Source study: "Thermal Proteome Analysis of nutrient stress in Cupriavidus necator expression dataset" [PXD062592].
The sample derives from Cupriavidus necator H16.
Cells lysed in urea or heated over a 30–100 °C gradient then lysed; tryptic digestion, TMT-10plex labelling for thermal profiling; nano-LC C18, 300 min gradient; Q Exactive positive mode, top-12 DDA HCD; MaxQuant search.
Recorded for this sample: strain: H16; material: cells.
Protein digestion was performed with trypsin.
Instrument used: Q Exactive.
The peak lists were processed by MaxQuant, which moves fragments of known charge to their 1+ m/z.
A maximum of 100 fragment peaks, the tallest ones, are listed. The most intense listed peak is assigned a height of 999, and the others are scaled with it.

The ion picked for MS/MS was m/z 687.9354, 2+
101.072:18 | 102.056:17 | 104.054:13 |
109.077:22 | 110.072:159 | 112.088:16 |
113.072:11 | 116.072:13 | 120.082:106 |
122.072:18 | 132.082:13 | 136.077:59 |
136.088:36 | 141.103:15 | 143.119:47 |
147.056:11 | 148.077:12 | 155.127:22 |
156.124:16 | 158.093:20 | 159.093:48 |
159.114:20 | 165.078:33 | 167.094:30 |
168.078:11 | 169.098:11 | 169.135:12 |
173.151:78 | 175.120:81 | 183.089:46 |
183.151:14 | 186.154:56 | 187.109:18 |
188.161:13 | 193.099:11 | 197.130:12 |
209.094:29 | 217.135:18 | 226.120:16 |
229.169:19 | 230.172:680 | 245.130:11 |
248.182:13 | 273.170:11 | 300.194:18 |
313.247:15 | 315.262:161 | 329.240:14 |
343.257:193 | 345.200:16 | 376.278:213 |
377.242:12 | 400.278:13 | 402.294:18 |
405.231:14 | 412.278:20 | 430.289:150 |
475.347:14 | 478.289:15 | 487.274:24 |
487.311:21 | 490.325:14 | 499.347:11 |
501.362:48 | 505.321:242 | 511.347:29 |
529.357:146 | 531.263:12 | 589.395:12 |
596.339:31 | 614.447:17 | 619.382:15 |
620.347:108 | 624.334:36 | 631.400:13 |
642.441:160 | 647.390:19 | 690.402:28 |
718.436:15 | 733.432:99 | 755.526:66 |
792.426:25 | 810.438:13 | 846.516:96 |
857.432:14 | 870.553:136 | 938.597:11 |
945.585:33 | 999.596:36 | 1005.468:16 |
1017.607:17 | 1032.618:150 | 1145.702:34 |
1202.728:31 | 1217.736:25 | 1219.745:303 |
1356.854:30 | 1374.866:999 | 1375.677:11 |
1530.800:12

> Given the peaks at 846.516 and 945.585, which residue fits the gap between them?
Observed difference: 99.069. Matching residue: valine (V). Residue mass: 99.068.

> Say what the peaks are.
prec 1374.866; intact tag 230.172; y2 505.321; y1 376.278; b1 343.257; a1 315.262; b4 642.441; b2 430.289; y7 1032.618; b3 529.357; b6 870.553; y3 620.347; y4 733.432; y5 846.516; b5 755.526; a3 501.362; b7 999.596; y6 945.585; b3-18 511.347; y2-18 487.311; b2-18 412.278; a2 402.294; int. SVL 300.194; a4 614.447; immonium E 102.056

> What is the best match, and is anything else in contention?
1) [TMT6plex]-ISVLIDEK[TMT6plex] [99%]

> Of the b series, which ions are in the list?
b1, b2, b3, b4, b5, b6 and b7.

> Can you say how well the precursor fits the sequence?
That is an error of +2.0 ppm, since the calculated m/z is 687.9341.